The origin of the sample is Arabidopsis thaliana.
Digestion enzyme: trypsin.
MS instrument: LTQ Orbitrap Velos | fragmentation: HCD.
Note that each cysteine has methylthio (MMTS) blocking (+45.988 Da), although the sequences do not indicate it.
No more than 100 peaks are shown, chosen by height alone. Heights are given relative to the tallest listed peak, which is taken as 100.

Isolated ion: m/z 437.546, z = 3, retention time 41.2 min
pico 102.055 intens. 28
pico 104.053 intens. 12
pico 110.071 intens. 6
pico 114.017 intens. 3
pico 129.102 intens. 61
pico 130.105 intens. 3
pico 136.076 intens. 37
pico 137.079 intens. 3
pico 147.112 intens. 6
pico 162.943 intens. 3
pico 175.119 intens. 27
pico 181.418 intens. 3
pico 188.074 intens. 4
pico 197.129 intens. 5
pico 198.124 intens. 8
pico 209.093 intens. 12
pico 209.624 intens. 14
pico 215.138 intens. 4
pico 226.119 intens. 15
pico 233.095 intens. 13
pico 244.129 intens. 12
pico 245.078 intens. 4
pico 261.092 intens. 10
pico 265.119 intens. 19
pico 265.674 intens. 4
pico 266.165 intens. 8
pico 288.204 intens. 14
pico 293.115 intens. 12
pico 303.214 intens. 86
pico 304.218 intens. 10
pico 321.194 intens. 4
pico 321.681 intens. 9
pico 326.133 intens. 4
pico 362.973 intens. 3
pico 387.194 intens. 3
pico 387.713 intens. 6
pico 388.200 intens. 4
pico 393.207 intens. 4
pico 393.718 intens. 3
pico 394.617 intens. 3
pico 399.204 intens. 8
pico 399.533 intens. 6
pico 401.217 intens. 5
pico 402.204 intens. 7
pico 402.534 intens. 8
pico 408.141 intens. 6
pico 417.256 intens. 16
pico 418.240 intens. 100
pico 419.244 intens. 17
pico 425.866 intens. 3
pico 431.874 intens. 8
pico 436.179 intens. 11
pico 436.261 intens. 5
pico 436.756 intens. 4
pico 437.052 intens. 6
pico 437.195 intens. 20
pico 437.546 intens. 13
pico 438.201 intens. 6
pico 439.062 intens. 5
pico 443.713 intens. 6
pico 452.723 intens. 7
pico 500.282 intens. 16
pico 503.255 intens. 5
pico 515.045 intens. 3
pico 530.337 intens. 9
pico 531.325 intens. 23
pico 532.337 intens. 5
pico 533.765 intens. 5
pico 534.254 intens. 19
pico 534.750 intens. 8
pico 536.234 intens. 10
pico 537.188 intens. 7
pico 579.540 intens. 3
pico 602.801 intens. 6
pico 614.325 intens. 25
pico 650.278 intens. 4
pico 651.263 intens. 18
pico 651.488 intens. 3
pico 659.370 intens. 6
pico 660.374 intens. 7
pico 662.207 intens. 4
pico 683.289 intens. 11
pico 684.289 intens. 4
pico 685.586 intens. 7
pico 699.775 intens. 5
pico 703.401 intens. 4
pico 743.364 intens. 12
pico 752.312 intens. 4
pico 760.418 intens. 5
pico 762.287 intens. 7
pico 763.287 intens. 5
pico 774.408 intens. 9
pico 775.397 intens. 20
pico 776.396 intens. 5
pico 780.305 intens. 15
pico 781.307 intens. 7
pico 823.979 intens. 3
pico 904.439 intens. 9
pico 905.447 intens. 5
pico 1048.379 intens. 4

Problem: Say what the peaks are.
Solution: 175.12 [y1 +R] | 303.21 [y2 +K] | 418.24 [y3 +N(deam)] | 209.62 [y3^2+] | 531.33 [y4 +I] | 266.17 [y4^2+] | 660.37 [y5 +E] | 775.40 [y6 +D] | 388.20 [y6^2+] | 904.44 [y7 +E] | 452.72 [y7^2+] | 534.25 [y8^2+ +Y] | 399.20 [y9^3+ +K] | 244.13 [b2 +N(deam)K] | 536.23 [b4 +YE] | 651.26 [b5 +D] | 326.13 [b5^2+] | 780.31 [b6 +E] | 401.22 [y3-17] | 321.68 [y5-18^2+] | 443.71 [y7-18^2+] | 226.12 [b2-18] | 762.29 [b6-18] | 752.31 [a6] | 431.87 [prec-17^3+] | 437.55 [prec^3+] | 245.08 [int ED] | 265.12 [int YE-28] | 293.12 [int YE] | 408.14 [int YED] | 102.06 [Imm-E] | 136.08 [Imm-Y] | 137.08 [Imm-Y M+1] | 304.22 [y2 M+1] | 419.24 [y3 M+1] | 763.29 [b6-18 M+1] | 776.40 [y6 M+1] | 781.31 [b6 M+1] | 905.45 [y7 M+1]

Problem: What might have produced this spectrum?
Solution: N(deam)KYEDEIN(deam)KR
Confidence in the match: 99%